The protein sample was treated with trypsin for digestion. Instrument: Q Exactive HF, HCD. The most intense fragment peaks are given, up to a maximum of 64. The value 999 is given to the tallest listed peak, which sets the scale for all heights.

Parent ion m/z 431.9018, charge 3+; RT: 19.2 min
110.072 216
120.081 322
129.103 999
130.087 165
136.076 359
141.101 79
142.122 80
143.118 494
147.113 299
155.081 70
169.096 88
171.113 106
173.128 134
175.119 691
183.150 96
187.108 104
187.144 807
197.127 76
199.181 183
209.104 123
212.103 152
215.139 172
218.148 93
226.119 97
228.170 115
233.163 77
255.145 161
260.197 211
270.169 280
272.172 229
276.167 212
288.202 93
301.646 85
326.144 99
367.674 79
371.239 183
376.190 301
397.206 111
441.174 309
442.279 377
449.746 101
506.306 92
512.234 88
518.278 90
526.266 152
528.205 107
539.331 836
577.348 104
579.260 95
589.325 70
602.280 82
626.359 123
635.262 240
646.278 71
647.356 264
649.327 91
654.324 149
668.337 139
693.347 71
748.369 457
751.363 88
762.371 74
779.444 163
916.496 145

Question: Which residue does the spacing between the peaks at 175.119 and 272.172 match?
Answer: The peaks are 97.053 apart, matching proline (P) with residue mass 97.053.

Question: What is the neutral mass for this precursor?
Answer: It comes to 1292.684 Da, via (m/z − 1.00728) × 3.

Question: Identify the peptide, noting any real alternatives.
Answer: KVPNNDSPAVPR
Match confidence: 99%
Runners-up: none close

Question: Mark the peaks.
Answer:
175.119,y1
228.170,b2
255.145,y2-NH3
270.169,y5^2+
272.172,y2
326.144,int PNN
371.239,y3
441.174,int PNND
442.279,y4
528.205,int PNNDS
539.331,y5
626.359,y6
668.337,b6

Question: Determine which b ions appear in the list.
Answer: b2 and b6.